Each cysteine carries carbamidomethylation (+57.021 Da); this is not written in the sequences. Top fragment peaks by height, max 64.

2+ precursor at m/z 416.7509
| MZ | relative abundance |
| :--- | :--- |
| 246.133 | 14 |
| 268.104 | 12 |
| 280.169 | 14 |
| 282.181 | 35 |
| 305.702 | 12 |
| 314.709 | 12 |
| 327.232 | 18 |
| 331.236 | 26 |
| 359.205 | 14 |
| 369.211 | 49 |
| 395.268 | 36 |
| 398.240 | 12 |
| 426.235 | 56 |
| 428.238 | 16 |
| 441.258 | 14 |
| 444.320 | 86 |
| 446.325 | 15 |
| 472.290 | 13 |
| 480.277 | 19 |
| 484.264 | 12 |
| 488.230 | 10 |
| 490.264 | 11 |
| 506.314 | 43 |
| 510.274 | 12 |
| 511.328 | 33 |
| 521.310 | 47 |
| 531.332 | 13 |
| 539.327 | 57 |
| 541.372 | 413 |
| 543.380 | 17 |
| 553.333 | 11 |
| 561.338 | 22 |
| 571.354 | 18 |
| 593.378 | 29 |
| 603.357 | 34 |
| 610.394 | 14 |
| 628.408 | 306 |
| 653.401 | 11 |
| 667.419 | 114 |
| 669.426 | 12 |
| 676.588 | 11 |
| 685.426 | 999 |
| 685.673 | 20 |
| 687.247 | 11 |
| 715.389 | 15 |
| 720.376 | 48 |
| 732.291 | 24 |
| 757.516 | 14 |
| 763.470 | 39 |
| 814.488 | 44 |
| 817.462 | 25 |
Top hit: FGSPLALK (almost certain)
Mods: none; Elemental formula: C40H65N9O10; Share of listed intensity explained: 70%; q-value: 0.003; Termini: one end was not made by the enzyme
Peak assignments: y3 at 331.236, y4 at 444.320, y5 at 541.372, y6 at 628.408, y6²⁺ at 314.709, y7 at 685.426, y6-H2O at 610.394, y6-H2O²⁺ at 305.702, y7-H2O at 667.419, b5-H2O at 484.264, internal-PLA at 282.181, internal-PLAL at 395.268

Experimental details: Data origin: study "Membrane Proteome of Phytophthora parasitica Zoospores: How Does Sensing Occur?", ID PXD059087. The biological material was derived from Phytophthora nicotianae. Recorded for this sample: material: zoospore flagella membrane fraction; time: zoospore stage; medium: V8 liquid medium, then 2% water agar for 7 days, zoospores released in water; extract: membrane-enriched (Mem-PER), SDS-PAGE gel band in-gel tryptic digest. Peptides were generated by digestion with trypsin. Mass spectrometer: timsTOF Pro.